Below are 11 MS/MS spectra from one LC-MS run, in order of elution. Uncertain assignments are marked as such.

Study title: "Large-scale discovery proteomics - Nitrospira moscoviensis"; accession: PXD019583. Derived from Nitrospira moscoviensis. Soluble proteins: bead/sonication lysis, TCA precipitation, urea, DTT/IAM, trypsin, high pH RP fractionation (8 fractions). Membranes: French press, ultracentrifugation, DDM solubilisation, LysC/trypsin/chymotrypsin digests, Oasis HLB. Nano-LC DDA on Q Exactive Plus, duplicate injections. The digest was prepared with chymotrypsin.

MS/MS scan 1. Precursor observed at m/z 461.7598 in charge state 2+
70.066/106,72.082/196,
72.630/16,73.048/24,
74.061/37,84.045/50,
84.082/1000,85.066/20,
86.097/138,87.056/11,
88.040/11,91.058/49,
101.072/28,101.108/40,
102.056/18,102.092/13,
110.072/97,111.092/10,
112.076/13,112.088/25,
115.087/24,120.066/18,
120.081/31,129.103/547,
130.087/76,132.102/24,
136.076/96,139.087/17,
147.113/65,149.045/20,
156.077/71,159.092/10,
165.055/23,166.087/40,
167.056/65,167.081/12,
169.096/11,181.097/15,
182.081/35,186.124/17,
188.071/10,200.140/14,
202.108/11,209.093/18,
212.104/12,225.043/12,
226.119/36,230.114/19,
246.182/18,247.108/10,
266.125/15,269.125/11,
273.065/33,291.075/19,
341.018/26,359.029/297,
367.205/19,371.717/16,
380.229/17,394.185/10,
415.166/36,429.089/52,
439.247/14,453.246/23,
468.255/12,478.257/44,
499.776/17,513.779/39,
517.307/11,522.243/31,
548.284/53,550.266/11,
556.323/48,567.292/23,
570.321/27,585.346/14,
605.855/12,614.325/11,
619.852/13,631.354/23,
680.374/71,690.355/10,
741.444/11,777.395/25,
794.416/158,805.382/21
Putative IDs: {"KNLRTQY": "highly likely"}
Fragment assignments: y1 at 182.081; y4 at 567.292; y5 at 680.374; y6 at 794.416; b6 at 741.444; y4-NH3 at 550.266; y6-NH3 at 777.395; b2-NH3 at 226.119; a1 at 101.108; parent-NH3²⁺ at 453.246; Imm-T at 74.061; Imm-Q-NH3 at 84.045; Imm-K-NH3 at 84.082; Imm-L/I at 86.097; Imm-N at 87.056; Imm-Q at 101.072; Imm-R-NH3 at 112.088; Imm-Y at 136.076

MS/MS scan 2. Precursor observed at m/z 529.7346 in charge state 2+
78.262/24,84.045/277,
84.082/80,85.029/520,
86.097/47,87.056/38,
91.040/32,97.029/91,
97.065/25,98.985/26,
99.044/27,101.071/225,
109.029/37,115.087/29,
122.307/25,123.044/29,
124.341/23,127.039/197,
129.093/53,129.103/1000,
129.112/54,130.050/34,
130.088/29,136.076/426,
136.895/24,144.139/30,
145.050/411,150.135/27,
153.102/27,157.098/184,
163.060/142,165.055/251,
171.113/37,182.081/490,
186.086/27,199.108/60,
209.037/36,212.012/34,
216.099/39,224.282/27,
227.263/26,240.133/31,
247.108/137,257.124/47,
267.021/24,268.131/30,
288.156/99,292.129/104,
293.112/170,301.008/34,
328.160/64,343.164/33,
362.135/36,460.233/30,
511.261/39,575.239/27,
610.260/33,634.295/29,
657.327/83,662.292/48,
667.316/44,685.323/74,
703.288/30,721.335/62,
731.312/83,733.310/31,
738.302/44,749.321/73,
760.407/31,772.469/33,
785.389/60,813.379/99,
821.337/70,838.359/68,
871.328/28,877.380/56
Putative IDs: {"GVM(ox)RDSSQY": "highly likely"}
Fragment assignments: y1 at 182.081; b2 at 157.098; b4 at 460.233; b6 at 662.292; b7 at 749.321; b8 at 877.380; y2-H2O at 292.129; y2-NH3 at 293.112; y6-NH3 at 738.302; b3-CH4SO at 240.133; b5-CH4SO at 511.261; b7-CH4SO at 685.323; b7-H2O at 731.312; b8-CH4SO at 813.379; a2 at 129.103; a6 at 634.295; Imm-Q-NH3 at 84.045; Imm-Q at 101.071; Imm-R at 129.112; Imm-Y at 136.076

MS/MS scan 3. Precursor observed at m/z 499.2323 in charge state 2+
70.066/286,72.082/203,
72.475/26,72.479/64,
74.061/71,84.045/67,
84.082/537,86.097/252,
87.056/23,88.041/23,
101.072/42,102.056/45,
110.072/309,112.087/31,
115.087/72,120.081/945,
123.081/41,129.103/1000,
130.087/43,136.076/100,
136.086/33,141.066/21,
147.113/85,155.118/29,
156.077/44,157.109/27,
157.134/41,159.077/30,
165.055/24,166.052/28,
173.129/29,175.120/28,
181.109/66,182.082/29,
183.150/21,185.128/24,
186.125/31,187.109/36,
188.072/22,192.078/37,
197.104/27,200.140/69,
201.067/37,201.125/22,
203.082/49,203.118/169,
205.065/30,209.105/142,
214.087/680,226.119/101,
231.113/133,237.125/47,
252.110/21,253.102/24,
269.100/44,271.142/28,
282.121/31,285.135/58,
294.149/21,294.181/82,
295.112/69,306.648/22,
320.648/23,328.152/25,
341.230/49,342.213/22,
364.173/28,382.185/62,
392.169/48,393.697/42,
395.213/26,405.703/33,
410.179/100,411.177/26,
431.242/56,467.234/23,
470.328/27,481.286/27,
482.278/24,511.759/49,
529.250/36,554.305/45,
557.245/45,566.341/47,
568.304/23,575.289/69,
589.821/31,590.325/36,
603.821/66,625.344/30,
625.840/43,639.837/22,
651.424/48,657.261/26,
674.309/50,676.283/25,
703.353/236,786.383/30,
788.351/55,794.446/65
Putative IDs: {"FM(ox)GAGSHFK": "more likely than not"}
Fragment assignments: y1 at 147.113; y2 at 294.181; y3 at 431.242; y5 at 575.289; y7 at 703.353; b2 at 295.112; y1-H2O at 129.103; y1-NH3 at 130.087; b2-CH4SO at 231.113; parent-CH4SO²⁺ at 467.234; internal GSH at 282.121; Imm-K-NH3 at 84.082; Imm-H at 110.072; Imm-F at 120.081

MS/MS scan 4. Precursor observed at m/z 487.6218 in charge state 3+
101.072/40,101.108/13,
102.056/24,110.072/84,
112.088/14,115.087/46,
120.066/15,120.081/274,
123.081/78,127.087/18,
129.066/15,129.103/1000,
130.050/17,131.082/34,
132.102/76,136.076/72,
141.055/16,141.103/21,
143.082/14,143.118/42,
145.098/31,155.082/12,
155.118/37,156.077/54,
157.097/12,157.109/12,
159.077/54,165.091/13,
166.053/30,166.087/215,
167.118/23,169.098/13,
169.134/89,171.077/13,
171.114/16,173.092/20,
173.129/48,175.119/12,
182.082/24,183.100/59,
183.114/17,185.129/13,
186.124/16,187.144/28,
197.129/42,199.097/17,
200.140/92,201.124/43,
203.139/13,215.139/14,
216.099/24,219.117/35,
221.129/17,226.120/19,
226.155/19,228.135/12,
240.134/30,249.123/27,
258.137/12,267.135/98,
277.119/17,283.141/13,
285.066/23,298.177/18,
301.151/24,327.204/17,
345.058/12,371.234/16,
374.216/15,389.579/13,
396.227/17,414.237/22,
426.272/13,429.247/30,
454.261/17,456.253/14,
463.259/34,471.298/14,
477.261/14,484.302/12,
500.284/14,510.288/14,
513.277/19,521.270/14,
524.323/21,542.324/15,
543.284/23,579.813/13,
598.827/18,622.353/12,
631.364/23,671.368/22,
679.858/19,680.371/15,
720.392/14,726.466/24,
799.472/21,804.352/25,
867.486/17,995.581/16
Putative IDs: {"AKKGDKLEKPVTF": "highly likely"}
Fragment assignments: y1 at 166.087; y2 at 267.135; y4 at 463.259; y6 at 720.392; y11²⁺ at 631.364; b2 at 200.140; b5 at 500.284; b7²⁺ at 371.234; y2-H2O at 249.123; y11-H2O²⁺ at 622.353; b2-NH3 at 183.114; internal PVT at 298.177; internal KGD at 301.151; internal GDKL at 414.237; internal KPVT at 426.272; internal KKGD at 429.247; Imm-K at 101.108; Imm-E at 102.056; Imm-F at 120.081

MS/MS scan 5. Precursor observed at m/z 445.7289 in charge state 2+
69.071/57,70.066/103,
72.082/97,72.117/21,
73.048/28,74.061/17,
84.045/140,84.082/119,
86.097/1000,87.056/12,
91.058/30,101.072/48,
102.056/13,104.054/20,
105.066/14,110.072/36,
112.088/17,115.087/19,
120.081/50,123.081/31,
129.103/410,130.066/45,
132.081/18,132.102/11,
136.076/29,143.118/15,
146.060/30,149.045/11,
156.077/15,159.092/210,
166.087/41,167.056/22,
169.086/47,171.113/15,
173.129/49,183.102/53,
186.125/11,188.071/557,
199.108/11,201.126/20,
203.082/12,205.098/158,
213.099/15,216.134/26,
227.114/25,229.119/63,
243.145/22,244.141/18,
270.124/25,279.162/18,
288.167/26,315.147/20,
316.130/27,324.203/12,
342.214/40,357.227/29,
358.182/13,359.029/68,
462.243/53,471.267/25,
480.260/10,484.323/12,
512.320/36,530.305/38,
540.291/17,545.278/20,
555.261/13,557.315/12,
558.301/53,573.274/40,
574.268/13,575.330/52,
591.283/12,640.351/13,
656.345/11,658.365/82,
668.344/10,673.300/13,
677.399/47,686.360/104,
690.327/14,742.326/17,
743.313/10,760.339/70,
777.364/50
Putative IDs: {"ISRNSQW": "highly likely"}
Fragment assignments: y1 at 205.098; y5 at 690.327; y6 at 777.364; b2 at 201.126; b3 at 357.227; b4 at 471.267; b5 at 558.301; b6 at 686.360; y2-H2O at 315.147; y2-NH3 at 316.130; y5-NH3 at 673.300; y6-NH3 at 760.339; b5-H2O at 540.291; b6-H2O at 668.344; a2 at 173.129; a5 at 530.305; a6 at 658.365; internal SRN at 358.182; Imm-Q-NH3 at 84.045; Imm-L/I at 86.097; Imm-N at 87.056; Imm-Q at 101.072; Imm-R-NH3 at 112.088; Imm-W at 159.092

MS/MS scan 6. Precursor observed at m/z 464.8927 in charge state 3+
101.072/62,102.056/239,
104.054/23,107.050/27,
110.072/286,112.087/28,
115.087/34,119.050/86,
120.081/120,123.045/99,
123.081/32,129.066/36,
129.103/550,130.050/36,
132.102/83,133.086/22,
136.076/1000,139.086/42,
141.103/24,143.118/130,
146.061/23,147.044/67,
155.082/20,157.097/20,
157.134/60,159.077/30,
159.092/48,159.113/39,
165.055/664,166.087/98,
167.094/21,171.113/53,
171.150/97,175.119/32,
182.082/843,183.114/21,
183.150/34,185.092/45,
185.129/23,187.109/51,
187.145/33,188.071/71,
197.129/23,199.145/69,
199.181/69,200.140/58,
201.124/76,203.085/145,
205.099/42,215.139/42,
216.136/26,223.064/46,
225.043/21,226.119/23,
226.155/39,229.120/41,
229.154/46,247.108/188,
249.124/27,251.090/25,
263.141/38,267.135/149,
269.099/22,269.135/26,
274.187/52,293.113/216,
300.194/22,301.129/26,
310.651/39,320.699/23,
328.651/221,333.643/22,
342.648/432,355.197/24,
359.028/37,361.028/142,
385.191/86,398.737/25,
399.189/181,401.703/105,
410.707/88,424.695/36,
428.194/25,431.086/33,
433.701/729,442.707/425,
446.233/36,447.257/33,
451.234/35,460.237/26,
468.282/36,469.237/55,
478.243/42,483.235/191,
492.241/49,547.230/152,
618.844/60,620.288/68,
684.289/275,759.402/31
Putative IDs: {"M(ox)RGADHISVVEY": "highly likely"}
Fragment assignments: y1 at 182.082; b5 at 547.230; b6 at 684.289; b6²⁺ at 342.648; b7²⁺ at 399.189; b8²⁺ at 442.707; b9²⁺ at 492.241; y2-H2O at 293.113; b6-CH4SO at 620.288; b6-H2O²⁺ at 333.643; b8-H2O²⁺ at 433.701; b9-H2O²⁺ at 483.235; internal GA-CO at 101.072; internal GA at 129.066; internal SV-CO at 159.113; internal VV-CO at 171.150; internal IS-H2O at 183.114; internal SV at 187.109; internal VV at 199.145; internal IS at 201.124; internal VE at 229.120; internal ISV at 300.194; Imm-E at 102.056; Imm-M at 104.054; Imm-H at 110.072; Imm-R-NH3 at 112.087; Imm-Y at 136.076

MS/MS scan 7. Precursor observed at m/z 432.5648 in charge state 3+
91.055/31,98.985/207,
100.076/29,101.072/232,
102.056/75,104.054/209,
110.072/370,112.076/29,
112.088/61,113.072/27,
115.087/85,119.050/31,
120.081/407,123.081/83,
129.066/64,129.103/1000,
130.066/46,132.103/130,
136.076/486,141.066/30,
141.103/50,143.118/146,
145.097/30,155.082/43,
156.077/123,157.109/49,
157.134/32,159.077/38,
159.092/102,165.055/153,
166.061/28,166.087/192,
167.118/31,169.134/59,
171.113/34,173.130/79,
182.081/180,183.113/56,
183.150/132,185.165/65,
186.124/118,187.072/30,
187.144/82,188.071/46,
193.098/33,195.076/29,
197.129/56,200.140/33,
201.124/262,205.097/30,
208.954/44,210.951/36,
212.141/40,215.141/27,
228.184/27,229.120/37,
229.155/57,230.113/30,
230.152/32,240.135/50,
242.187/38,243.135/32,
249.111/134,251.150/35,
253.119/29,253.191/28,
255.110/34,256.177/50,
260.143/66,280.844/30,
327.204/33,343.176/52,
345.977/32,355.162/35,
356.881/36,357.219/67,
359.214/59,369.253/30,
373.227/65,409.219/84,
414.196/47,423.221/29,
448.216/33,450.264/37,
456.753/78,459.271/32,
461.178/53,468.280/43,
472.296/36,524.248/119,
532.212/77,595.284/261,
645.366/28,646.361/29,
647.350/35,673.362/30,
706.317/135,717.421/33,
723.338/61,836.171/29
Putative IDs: {"MKIVTQADRSF": "almost certain"}
Fragment assignments: y1 at 166.087; y2 at 253.119; y3 at 409.219; y4 at 524.248; y5 at 595.284; y6 at 723.338; b2 at 260.143; b3 at 373.227; b4 at 472.296; y6-NH3 at 706.317; Imm-Q at 101.072; Imm-M at 104.054; Imm-R-NH3 at 112.088; Imm-F at 120.081

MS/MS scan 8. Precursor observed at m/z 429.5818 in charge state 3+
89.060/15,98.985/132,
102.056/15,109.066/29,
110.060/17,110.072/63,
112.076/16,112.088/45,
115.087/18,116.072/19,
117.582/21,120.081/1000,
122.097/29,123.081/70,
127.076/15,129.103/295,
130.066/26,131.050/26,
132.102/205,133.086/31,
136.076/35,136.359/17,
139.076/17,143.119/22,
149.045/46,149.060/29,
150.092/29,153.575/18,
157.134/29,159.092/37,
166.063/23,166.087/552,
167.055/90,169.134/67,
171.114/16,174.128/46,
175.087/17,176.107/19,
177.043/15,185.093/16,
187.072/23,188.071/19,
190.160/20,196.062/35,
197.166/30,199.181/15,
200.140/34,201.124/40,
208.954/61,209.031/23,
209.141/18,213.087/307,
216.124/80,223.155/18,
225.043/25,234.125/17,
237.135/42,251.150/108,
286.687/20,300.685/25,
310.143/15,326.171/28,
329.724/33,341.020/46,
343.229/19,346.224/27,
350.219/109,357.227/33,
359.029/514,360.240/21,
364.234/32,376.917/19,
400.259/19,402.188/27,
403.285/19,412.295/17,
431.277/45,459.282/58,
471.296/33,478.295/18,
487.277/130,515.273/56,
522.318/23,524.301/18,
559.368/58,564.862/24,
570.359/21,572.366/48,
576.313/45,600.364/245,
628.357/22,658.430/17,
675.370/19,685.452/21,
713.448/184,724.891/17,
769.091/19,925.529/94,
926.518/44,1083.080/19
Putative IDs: {"LHVHILPDPVF": "highly likely"}
Fragment assignments: y1 at 166.087; b2 at 251.150; b3 at 350.219; b4 at 487.277; b5 at 600.364; b5²⁺ at 300.685; b6 at 713.448; b6²⁺ at 357.227; b8 at 925.529; a2 at 223.155; a4 at 459.282; a5 at 572.366; a6 at 685.452; internal PDP at 310.143; internal LPD at 326.171; internal HIL at 364.234; Imm-H at 110.072; Imm-F at 120.081

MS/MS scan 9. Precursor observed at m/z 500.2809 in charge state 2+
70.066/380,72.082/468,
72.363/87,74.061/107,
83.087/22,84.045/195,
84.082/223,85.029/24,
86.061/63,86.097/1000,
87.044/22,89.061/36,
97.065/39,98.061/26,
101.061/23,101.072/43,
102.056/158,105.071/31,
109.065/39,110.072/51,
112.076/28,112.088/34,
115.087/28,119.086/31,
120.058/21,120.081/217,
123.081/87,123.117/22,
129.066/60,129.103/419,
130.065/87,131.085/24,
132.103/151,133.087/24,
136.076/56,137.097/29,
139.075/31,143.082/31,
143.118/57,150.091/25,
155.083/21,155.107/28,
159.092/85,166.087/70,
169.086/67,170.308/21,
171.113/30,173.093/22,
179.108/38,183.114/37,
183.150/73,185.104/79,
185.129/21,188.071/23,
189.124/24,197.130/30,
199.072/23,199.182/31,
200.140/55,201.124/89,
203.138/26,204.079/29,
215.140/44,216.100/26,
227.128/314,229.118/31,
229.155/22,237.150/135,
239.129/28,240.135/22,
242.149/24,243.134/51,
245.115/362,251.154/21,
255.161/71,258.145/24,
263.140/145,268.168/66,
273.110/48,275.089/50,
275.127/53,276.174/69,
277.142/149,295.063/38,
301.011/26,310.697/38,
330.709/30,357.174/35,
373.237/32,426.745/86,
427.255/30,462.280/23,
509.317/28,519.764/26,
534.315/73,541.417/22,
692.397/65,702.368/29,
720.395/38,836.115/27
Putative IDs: no peptide assigned

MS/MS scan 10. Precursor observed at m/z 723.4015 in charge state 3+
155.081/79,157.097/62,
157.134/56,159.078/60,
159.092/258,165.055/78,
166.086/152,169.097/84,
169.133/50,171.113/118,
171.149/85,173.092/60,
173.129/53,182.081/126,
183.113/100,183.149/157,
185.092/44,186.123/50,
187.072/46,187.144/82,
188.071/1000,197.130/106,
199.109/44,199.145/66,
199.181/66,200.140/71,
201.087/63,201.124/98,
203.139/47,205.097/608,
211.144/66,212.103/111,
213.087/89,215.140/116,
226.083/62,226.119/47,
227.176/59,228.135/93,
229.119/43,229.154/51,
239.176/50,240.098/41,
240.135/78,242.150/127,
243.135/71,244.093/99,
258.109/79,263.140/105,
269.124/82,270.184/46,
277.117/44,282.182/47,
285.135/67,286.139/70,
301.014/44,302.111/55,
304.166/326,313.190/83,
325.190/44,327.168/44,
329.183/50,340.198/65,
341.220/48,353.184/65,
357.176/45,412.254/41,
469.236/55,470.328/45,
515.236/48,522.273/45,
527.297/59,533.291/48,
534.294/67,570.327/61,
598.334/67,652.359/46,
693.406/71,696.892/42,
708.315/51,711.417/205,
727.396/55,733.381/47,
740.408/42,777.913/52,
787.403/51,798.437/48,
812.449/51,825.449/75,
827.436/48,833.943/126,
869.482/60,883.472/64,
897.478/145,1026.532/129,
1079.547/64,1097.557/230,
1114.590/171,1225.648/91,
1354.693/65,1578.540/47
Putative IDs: {"EQLRAIGEEAKEAGLAVVVW": "highly likely"}
Fragment assignments: y1 at 205.097; y2 at 304.166; b2 at 258.109; b4 at 527.297; b5 at 598.334; b6 at 711.417; b8 at 897.478; b9 at 1026.532; b10 at 1097.557; b11 at 1225.648; b12 at 1354.693; b15²⁺ at 798.437; b16²⁺ at 833.943; b17²⁺ at 883.472; y16-H2O²⁺ at 812.449; b2-H2O at 240.098; b3-H2O at 353.184; b6-H2O at 693.406; b10-H2O at 1079.547; b14-NH3²⁺ at 733.381; a8 at 869.482; internal AIG at 242.150; internal AVV at 270.184; internal AGLA at 313.190; internal EAK at 329.183; internal GLAV at 341.220; Imm-W at 159.092

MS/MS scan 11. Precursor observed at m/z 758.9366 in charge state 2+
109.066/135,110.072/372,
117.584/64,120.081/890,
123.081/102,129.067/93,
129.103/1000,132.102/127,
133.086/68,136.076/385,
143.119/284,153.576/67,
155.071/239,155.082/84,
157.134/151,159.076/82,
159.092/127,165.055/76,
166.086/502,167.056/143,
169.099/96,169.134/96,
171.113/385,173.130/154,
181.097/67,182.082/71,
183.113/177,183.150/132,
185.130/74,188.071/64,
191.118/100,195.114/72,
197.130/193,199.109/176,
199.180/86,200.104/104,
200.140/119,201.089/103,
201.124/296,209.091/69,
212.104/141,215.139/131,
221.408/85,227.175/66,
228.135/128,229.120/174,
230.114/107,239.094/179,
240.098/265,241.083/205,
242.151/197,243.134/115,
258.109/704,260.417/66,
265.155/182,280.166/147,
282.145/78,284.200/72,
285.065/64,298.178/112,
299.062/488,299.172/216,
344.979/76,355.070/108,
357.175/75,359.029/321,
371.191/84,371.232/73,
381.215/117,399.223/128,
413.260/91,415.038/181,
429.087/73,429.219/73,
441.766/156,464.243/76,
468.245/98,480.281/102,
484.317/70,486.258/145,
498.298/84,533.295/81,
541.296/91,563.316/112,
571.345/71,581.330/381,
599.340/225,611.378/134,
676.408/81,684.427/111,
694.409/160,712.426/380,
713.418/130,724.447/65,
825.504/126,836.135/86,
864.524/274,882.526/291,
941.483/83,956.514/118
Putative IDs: {"TPTVSLIIGLQEVF": "almost certain"}
Fragment assignments: y1 at 166.086; y2 at 265.155; b2 at 199.109; b4 at 399.223; b5 at 486.258; b6 at 599.340; b7 at 712.426; b8 at 825.504; b9 at 882.526; b2-H2O at 181.097; b3-H2O at 282.145; b4-H2O at 381.215; b5-H2O at 468.245; b6-H2O at 581.330; b7-H2O at 694.409; b9-H2O at 864.524; a2 at 171.113; a6 at 571.345; a7 at 684.427; internal PTV-H2O at 280.166; internal PTV at 298.178; internal GLQ at 299.172; internal QEV at 357.175; internal LQE at 371.191; internal PTVSLI at 611.378; Imm-F at 120.081